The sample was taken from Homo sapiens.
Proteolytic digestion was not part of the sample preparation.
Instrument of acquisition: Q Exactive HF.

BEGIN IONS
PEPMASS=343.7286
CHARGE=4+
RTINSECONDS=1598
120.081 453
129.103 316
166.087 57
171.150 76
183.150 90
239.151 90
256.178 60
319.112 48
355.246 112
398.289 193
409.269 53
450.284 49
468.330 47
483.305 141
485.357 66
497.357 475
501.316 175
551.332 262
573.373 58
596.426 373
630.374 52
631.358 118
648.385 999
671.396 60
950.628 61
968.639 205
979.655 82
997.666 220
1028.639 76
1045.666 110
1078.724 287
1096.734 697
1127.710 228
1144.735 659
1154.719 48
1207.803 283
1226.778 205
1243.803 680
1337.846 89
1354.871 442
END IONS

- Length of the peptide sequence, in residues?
  Its length is 11 residues.

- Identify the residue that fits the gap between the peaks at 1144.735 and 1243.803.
  Observed difference: 99.068. Matching residue: valine (V). Residue mass: 99.068.

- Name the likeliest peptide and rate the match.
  {"KVVRLKPTRKF": "confident"}

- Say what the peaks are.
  {"y5": 648.385, "y10": 1243.803, "y9": 1144.735, "internal-VRLK": 497.357, "Imm-F": 120.081, "b5": 596.426, "b9": 1078.724, "y4": 551.332, "y9-NH3": 1127.710, "y10-NH3": 1226.778, "internal-RLK": 398.289, "internal-KPTR": 483.305, "y5-NH3": 631.358, "internal-VVR": 355.246, "y8": 1045.666, "y8-NH3": 1028.639, "internal-VR": 256.178, "y1": 166.087, "y5-H2O": 630.374, "y3": 450.284, "internal-VVRL": 468.330}

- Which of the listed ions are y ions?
  y1, y3, y4, y5, y8, y9 and y10.

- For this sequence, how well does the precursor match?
  From the calculated m/z, 343.7291, an error of -1.5 ppm follows.

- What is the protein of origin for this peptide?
  Large ribosomal subunit protein uL13 (RPL13A, P40429), residues 125 to 135 (shared; other genes: 1).

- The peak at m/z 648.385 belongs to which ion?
  Ion y5 is the peak at m/z 648.385: the last 5 residues (PTRKF), charge 1+.